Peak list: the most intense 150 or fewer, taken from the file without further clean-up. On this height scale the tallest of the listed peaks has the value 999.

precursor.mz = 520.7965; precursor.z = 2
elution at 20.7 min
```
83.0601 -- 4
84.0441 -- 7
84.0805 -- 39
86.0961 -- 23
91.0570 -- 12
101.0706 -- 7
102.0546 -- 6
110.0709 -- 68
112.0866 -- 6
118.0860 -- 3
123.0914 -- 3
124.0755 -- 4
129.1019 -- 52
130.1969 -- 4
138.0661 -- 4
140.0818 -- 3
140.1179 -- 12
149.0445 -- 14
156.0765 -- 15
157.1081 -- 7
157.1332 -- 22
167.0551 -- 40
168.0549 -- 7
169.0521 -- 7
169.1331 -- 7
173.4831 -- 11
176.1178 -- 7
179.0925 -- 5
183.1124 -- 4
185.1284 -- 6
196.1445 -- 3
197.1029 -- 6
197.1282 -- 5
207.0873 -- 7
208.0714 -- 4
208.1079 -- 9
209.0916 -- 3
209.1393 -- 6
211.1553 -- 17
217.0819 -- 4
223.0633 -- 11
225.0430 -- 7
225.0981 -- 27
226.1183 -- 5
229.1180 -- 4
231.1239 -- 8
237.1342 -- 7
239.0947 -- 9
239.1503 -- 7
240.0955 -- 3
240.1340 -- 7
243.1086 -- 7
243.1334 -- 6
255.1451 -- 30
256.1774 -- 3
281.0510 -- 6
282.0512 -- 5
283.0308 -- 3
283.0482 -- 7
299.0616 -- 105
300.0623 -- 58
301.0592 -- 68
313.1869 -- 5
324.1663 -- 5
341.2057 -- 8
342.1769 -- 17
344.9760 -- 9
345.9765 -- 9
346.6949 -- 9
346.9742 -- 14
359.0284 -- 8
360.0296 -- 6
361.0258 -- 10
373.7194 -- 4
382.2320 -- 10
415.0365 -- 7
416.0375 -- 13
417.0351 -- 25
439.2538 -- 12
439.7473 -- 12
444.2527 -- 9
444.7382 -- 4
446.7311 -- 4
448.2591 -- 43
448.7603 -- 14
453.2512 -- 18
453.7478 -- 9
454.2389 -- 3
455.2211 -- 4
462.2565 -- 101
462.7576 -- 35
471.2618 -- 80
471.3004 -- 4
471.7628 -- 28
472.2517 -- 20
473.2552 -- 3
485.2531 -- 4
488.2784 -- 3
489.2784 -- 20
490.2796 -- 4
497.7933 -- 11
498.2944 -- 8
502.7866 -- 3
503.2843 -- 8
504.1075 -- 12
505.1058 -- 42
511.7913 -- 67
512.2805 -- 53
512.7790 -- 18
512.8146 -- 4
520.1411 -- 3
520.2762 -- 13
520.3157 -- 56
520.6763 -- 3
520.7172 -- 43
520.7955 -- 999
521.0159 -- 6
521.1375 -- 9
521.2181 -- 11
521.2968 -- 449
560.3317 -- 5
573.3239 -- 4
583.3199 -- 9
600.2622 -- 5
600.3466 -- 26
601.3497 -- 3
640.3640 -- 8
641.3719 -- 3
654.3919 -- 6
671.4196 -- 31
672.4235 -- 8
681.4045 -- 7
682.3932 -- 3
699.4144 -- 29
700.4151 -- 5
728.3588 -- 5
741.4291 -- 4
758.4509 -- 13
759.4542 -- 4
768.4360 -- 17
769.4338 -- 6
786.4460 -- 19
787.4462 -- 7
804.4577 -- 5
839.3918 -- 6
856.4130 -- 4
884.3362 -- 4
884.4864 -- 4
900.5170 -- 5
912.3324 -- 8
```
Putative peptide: RVSEKVSHV - high
Formula: C44H77N15O14
Bonds covered: 7 of 8
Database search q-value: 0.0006
Protein: Talin-1 (TLN1, Q9Y490)
Protein positions: 1956-1964
Taxon: Homo sapiens
Measured neutral mass: 1039.578 Da
Peak assignments: {"118.0860": "y1", "255.1451": "y2", "342.1769": "y3", "884.4864": "y8", "256.1774": "b2", "472.2517": "b4", "600.3466": "b5", "699.4144": "b6", "786.4460": "b7", "462.2565": "b8++", "237.1342": "y2-H2O", "324.1663": "y3-H2O", "239.1503": "b2-NH3", "454.2389": "b4-H2O", "455.2211": "b4-NH3", "583.3199": "b5-NH3", "681.4045": "b6-H2O", "682.3932": "b6-NH3", "341.2057": "b6-H2O++", "768.4360": "b7-H2O", "453.2512": "b8-H2O++", "444.2527": "a4", "671.4196": "a6", "758.4509": "a7", "511.7913": "p-H2O++", "512.2805": "p-NH3++", "520.7955": "p++", "84.0441": "immonium E-H2O", "84.0805": "immonium K-NH3", "102.0546": "immonium E", "110.0709": "immonium H", "112.0866": "immonium R-NH3", "462.7576": "b8++ 13C", "473.2552": "b4 13C", "512.7790": "p-NH3++ 13C", "601.3497": "b5 13C", "672.4235": "a6 13C", "700.4151": "b6 13C", "759.4542": "a7 13C", "769.4338": "b7-H2O 13C", "787.4462": "b7 13C"}

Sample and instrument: Source organism: Homo sapiens. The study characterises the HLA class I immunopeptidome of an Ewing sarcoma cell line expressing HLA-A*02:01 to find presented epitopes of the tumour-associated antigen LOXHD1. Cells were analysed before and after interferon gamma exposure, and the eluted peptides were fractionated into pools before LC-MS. Conditions of this sample: run type: fraction series; strain: SK-N-MC expressing HLA-A*02:01; material: cells; health: Ewing sarcoma; treatment: interferon gamma; dose: 100 IU/mL; time: 24 h; extract: HLA class I peptides (bb7.2 immunoprecipitation); fraction: 9. No protease was used to prepare these peptides. Instrument = Orbitrap Fusion; fragmentation = HCD.